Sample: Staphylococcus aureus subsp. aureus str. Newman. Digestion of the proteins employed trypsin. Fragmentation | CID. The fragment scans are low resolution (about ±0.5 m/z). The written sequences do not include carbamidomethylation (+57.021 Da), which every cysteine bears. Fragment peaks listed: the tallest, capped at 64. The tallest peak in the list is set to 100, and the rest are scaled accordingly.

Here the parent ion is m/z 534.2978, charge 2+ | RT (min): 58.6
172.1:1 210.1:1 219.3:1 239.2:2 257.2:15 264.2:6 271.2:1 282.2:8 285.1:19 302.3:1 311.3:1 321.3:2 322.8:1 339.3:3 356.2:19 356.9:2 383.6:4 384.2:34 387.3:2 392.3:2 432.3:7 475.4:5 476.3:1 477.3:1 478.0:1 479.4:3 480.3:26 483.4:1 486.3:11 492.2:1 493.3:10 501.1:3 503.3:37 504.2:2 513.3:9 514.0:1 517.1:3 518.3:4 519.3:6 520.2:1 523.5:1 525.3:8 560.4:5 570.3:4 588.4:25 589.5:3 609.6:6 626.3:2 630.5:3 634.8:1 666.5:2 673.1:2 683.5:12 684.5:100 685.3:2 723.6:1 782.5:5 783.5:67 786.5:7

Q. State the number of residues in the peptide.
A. A total of 11 residues.

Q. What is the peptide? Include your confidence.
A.
- GGGIVFGPTPR(+10) (secure)

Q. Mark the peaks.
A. 282.2: y2 +PR(+10), 480.3: y4 +PT, 684.5: y6 +FG, 783.5: y7 +V, 392.3: y7²⁺, 285.1: b4, 384.2: b5 +V, 588.4: b7 +FG, 786.5: b9 +PT, 264.2: y2-H2O, 519.3: y5-H2O, 666.5: y6-H2O, 513.3: b6-H2O, 570.3: b7-H2O, 257.2: a4, 356.2: a5, 503.3: a6, 560.4: a7, 525.3: precursor-H2O²⁺, 520.2: y5-H2O isotope, 589.5: b7 isotope

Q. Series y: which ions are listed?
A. y2, y4, y6 and y7.

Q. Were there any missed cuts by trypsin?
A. Count: 0.

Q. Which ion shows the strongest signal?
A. m/z 684.5 is assigned as y6, that is, the last 6 residues (FGPTPR), charge 1+.